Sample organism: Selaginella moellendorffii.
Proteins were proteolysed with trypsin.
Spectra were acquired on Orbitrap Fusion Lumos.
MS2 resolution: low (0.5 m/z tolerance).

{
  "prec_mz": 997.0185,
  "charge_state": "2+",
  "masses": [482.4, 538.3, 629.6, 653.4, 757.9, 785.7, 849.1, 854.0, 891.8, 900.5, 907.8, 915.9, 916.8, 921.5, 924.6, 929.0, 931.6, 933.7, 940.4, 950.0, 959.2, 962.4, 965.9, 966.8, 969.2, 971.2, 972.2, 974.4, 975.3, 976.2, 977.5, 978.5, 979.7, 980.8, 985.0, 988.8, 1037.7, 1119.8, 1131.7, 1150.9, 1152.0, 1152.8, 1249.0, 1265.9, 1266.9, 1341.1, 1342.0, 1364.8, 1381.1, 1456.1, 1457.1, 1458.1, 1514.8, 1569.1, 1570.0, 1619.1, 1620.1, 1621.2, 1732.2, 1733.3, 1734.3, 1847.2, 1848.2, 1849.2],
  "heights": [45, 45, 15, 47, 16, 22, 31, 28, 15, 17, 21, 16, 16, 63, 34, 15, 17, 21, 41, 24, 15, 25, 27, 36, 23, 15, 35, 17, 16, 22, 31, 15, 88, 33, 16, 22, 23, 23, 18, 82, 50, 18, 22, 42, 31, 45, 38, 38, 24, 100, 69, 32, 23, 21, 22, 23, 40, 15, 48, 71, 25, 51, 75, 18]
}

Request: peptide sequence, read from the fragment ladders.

The precursor's neutral mass is 1992.022 Da, given m/z 997.0185 and charge 2+.

y series, read from the C-terminus, starting from water plus a proton (19.018):
y 538.3: +519.3 = a gap, not read here
y 653.4: +115.1 = D
y 924.6: +271.2 = perhaps D + R (order unknown)
y 1037.7: +113.1 = L/I
y 1150.9: +113.2 = L/I
y 1265.9: +115.0 = D
y 1364.8: +98.9 = V
y 1569.1: +204.3 = perhaps C + T, or F + G, or G + M(+15.99) (order unknown)
Step from the final y ion to the whole peptide (MH+): 423.9 = a gap, not read here

Starting from a proton (1.007), the b series reads from the N-terminus:
b 482.4: +481.4 = a gap, not read here
b 629.6: +147.2 = F
b 1341.1: +711.5 = a gap, not read here
b 1456.1: +115.0 = D
b 1619.1: +163.0 = Y
b 1732.2: +113.1 = L/I
b 1847.2: +115.0 = D
End of the b ladder to MH+ - H2O: 127.8 = K/Q

Across the two ladders, b 482.4 to the complement of y 1569.1: 57.5 = G

Partial sequence: [423.9 Da]GFVDLL[271.2 Da]DYLD(K/Q). I and L are not distinguished.

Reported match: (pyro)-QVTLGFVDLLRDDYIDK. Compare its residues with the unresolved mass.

- (pyro)-QVTL: calculated 424.232, observed 423.9
- RD: calculated 271.128, observed 271.2
The peptide's calculated mass is 1992.020 Da.

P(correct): 99%
Assigned peaks: 538.3 (y(4)), 653.4 (y(5)), 924.6 (y(7)), 1037.7 (y(8)), 1150.9 (y(9)), 1265.9 (y(10)), 1364.8 (y(11)), 1569.1 (y(13)), 482.4 (b(5)), 629.6 (b(6)), 1341.1 (b(12)), 1456.1 (b(13)), 1619.1 (b(14)), 1732.2 (b(15)), 1847.2 (b(16)), 907.8 (y(7)-NH3), 1152.0 (y(9) isotope), 1266.9 (y(10) isotope), 1342.0 (b(12) isotope), 1457.1 (b(13) isotope), 1570.0 (y(13) isotope)